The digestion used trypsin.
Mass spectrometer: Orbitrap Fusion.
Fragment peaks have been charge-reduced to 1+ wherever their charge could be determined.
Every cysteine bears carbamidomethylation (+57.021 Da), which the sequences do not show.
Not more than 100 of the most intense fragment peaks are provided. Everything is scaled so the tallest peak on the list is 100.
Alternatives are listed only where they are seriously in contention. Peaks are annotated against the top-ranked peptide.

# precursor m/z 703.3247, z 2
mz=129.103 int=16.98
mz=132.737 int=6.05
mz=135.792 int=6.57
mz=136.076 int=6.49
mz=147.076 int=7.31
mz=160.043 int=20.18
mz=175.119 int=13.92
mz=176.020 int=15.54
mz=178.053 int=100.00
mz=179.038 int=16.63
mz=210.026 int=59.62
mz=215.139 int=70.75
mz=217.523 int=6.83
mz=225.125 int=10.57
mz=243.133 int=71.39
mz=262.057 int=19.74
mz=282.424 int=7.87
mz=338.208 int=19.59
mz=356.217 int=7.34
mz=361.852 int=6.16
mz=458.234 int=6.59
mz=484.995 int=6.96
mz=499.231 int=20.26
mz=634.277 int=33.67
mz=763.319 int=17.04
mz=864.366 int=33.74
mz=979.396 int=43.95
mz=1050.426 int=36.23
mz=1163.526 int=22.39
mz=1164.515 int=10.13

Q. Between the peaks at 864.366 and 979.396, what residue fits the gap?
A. Taking the difference yields 115.030, in agreement with aspartate (D), residue mass 115.027.

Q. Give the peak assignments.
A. 175.119 y1, 634.277 y6, 763.319 y7, 864.366 y8, 979.396 y9, 1050.426 y10, 1163.526 y11, 243.133 b2, 356.217 b3, 225.125 b2-H2O, 338.208 b3-H2O, 215.139 a2

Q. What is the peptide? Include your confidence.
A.
#1 ELLADTEGSGEER | confident

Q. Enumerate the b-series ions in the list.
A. b2 and b3.

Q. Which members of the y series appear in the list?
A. y1, y6, y7, y8, y9, y10 and y11.

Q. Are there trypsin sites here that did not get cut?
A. None present.

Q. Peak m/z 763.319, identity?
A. The peak at m/z 763.319 belongs to y7, i.e. the last 7 residues (EGSGEER), charge 1+.